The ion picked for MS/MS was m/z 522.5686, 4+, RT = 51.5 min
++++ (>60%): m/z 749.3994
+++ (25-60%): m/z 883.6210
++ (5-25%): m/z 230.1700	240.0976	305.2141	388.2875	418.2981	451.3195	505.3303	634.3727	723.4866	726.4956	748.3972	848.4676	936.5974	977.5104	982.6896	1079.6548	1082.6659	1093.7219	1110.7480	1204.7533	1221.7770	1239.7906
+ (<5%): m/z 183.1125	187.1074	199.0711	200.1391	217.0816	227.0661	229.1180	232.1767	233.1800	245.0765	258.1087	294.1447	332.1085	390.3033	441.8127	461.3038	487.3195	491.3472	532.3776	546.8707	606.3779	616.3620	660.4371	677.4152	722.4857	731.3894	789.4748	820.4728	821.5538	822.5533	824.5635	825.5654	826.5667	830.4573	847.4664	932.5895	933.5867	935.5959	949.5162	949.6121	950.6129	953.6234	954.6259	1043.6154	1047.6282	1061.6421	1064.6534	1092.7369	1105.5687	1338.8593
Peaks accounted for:
- y1, 451.3195
- y2, 883.6210
- y3, 982.6896
- y4, 1110.7480
- y5, 1239.7906
- y6, 1338.8593
- b1, 418.2981
- b2, 505.3303
- b3, 634.3727
- b4, 749.3994
- b5, 848.4676
- b6, 977.5104
- b7, 1105.5687
- y4-H2O, 1092.7369
- y4-NH3, 1093.7219
- y5-H2O, 1221.7770
- b2-H2O, 487.3195
- b3-H2O, 616.3620
- b4-H2O, 731.3894
- b5-H2O, 830.4573
- a1, 390.3033
- a3, 606.3779
- a5, 820.4728
- a6, 949.5162
- SE-H2O internal, 199.0711
- SE internal, 217.0816
- ED-H2O internal, 227.0661
- VE internal, 229.1180
- EQ-H2O internal, 240.0976
- ED internal, 245.0765
- EQ internal, 258.1087
- SED internal, 332.1085
- VK[TMTpro] internal, 532.3776
- QVK[TMTpro] internal, 660.4371
- EQVK[TMTpro] internal, 789.4748
- whole tag, 305.2141
Candidate peptides: {"[TMTpro]-LSEDVEQVK[TMTpro]K[TMTpro]": "99%"}
Modifications: a TMTpro tag on the N-terminus, a TMTpro tag on K9 and a TMTpro tag on K10
Monoisotopic mass: 2086.2456 Da
Precursor mass error: -0.1 ppm
Cleavages seen: 9 of 9
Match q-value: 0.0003
Protein match: Syntaxin-1B (Stx1b, P61265)
Position in protein: 46-55
Species: Rattus norvegicus
Order not fixed by the main ion series: none

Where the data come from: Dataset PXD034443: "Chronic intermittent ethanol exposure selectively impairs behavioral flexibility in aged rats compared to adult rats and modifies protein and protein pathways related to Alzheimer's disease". Sample origin: Rattus norvegicus. Proteins were cut into peptides with trypsin. Measured on Q Exactive HF.